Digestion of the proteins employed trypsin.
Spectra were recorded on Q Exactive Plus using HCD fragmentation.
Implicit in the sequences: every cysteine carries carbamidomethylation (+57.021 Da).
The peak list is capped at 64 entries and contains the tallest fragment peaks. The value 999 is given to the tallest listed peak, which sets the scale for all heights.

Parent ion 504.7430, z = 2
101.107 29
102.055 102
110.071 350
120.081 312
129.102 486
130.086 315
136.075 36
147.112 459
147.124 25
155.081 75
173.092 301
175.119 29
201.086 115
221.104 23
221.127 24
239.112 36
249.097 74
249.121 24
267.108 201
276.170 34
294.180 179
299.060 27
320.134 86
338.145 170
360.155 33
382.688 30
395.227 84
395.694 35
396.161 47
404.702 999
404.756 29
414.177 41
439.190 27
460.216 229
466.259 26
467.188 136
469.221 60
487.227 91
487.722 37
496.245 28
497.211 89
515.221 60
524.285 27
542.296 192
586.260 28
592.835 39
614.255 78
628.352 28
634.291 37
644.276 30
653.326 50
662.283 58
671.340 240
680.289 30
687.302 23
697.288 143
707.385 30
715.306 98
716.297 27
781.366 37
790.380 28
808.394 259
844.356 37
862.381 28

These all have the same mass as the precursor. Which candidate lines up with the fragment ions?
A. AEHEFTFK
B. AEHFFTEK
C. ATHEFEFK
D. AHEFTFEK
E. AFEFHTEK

Selected: A, AEHEFTFK. Totals of matched b and y ions: 13 for A, 8 for B, 8 for C, 6 for D and 5 for E.

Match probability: 99%
Fragment annotation: 101.107 is Imm-K | 102.055 is Imm-E | 110.071 is Imm-H | 120.081 is Imm-F | 129.102 is y1-H2O | 130.086 is y1-NH3 | 147.112 is y1 | 173.092 is a2 | 201.086 is b2 | 221.127 is int(FT-CO) | 239.112 is int(EH-CO) | 249.097 is int(EH-H2O) | 249.121 is int(FT) | 267.108 is int(EH) | 276.170 is y2-H2O | 294.180 is y2 | 320.134 is b3-H2O | 338.145 is b3 | 395.227 is y3 | 395.694 is y6-H2O 2+ | 404.702 is y6 2+ | 414.177 is int(HEF) | 439.190 is a4 | 460.216 is y7-H2O 2+ | 467.188 is b4 | 469.221 is y7 2+ | 515.221 is int(HEFT) | 524.285 is y4-H2O | 542.296 is y4 | 586.260 is a5 | 614.255 is b5 | 653.326 is y5-H2O | 671.340 is y5 | 697.288 is b6-H2O | 715.306 is b6 | 790.380 is y6-H2O | 808.394 is y6 | 844.356 is b7-H2O